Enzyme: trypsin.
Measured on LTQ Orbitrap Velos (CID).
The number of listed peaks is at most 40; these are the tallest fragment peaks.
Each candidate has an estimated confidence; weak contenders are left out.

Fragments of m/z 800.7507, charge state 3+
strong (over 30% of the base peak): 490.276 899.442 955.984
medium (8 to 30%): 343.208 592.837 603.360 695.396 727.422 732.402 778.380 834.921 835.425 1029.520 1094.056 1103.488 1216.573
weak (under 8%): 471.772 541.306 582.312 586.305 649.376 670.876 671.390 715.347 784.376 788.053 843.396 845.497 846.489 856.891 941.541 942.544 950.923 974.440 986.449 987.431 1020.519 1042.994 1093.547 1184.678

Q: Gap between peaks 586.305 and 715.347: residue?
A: A gap of 129.042 fits glutamate (E), residue mass 129.043.

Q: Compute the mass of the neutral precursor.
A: 2399.230 Da, the result of (m/z minus 1.00728) times 3.

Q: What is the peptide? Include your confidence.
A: TIEELEQMELPELLELFPAR [0.99]

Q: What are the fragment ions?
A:
ion	m/z
y3	343.208
y4	490.276
PELLE internal	582.312
b5	586.305
y10 2+	592.837
y5	603.360
y11 2+	649.376
PELLEL internal	695.396
b6	715.347
y6	732.402
y8-NH3	941.541
y8-NH3 M+1	942.544
b8	974.440
y17-NH3 2+	1020.519
y18 2+	1093.547
y18 2+ M+1	1094.056
b9	1103.488
b10	1216.573

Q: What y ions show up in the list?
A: y3, y4, y5, y6, y10, y11 and y18.

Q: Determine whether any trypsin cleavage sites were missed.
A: None were missed.

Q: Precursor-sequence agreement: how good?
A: The deviation from the calculated m/z of 800.7504 is +0.4 ppm.